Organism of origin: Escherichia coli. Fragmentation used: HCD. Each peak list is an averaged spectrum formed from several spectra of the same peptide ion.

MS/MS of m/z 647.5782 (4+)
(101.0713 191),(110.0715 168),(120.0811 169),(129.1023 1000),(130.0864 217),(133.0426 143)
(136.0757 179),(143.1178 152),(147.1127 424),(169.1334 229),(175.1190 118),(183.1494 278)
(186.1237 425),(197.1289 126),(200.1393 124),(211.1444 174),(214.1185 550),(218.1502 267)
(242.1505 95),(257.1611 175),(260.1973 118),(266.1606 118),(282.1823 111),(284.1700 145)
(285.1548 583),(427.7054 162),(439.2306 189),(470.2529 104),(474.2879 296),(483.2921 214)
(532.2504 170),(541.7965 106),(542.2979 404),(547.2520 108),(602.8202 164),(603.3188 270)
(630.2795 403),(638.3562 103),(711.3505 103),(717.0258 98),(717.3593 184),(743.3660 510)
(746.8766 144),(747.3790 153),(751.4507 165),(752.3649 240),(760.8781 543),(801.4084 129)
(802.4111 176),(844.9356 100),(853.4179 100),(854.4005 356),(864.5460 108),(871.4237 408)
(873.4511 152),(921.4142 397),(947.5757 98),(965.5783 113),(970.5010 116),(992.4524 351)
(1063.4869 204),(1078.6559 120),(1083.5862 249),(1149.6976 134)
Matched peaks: y1 +K (147.11); y2 +H (284.17); y3 +W (470.25); y4 +C[Carbamidomethyl] (630.28); y5 +I (743.37); y6 +Q (871.42); y7 +V (970.50); y18+++ (717.03); y21+++ +AGK (802.41); b5 (439.23); b8 +PTD (752.36); b12++ (602.82); b15++ +VC[Carbamidomethyl]G (760.88); y1-H2O (129.10); y1-NH3 (130.09); y2-H2O (266.16); y6-NH3++ (427.71); internal AGK (257.16); immonium Q (101.07); immonium H (110.07); immonium C(cam) (133.04); y18+++ 13C (717.36)
Potential peptides:
1) E[Glu->pyro-Glu]AAGKPTDKPNLVC[Carbamidomethyl]GPVQIC[Carbamidomethyl]WHK (confidence 0.99)
Share of listed intensity explained: 41% | Bonds covered: 12 of 22 | Order not shown by the fragments: E1-A2, A3-K5, P6-D8, K9-L12, V13-G15